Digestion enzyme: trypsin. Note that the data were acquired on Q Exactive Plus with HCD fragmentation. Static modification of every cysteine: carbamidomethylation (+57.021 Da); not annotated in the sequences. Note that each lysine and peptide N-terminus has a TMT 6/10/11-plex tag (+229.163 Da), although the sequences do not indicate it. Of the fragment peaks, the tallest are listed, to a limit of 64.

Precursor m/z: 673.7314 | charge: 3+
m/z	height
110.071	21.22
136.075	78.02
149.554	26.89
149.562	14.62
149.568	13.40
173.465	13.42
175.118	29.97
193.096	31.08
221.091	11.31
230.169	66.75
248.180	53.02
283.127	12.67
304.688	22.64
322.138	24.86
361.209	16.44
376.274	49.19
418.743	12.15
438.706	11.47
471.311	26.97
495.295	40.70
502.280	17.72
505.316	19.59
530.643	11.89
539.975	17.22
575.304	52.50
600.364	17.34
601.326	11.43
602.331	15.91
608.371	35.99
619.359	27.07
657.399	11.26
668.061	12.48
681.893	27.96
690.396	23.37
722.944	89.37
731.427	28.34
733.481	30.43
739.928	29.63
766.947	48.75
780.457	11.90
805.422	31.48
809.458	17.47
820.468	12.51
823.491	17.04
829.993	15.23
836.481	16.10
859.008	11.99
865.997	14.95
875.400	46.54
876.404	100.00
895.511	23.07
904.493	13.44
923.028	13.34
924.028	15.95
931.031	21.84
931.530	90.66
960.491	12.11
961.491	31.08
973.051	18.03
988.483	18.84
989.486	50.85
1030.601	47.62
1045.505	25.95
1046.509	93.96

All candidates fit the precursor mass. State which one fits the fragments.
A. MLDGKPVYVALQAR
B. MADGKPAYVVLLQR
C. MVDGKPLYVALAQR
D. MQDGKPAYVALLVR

Answer C: MVDGKPLYVALAQR. The counts of b and y ions that match are 11 for A, 5 for B, 17 for C and 4 for D.

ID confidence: high, 99%
Annotated peaks: y11(2+) 722.94, imm(Y) 136.08, tag ion 230.17, b3 575.30, b10(2+) 766.95, y9 1030.60, b5(2+) 495.30, y1 175.12, b9(2+) 731.43, b8(2+) 681.89, b7(2+) 600.36, b11(2+) 823.49, b1 361.21, y13(2+) 829.99, b13(2+) 923.03, y7 820.47, p-NH3(3+) 668.06, b12(2+) 859.01, y12(2+) 780.46, y6 657.40